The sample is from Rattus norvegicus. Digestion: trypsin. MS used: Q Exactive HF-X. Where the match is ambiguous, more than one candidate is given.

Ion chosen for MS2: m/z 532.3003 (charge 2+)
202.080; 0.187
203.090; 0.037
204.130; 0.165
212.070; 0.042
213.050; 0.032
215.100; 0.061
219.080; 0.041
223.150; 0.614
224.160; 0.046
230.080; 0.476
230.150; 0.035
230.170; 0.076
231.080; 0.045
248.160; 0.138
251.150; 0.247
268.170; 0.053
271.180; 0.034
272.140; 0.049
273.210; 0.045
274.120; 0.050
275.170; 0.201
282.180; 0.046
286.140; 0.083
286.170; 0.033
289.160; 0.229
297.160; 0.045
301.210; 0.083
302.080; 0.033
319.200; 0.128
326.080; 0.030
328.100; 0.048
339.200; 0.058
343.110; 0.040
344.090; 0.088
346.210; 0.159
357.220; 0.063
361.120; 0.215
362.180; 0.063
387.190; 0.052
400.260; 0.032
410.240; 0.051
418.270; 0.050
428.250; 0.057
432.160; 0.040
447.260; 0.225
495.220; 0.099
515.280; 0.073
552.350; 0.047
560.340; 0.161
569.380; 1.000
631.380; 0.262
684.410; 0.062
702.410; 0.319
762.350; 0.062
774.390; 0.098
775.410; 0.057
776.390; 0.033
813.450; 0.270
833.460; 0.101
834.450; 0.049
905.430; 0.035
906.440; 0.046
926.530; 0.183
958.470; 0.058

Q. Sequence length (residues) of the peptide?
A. The peptide is 9 residues long.

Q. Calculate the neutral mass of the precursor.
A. Mass (neutral) 1062.586 Da, computed as (m/z − 1.00728) × 2.

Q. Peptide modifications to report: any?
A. Negative.

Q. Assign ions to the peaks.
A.
251.150: b2
271.180: y2-NH3
282.180: internal-PAL
362.180: b3-H2O
495.220: b4
552.350: y5-NH3
569.380: y5
684.410: y6
776.390: b7
813.450: y7
926.530: y8

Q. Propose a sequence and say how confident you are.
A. HIEDPALIR 99%

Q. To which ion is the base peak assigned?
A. You are looking at y5 at m/z 569.380, which corresponds to the last 5 residues (PALIR), charge 1+.

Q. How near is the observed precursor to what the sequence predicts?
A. Against the calculated m/z of 532.2984, the error is +3.6 ppm.

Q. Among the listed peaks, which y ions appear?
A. y5, y6, y7 and y8.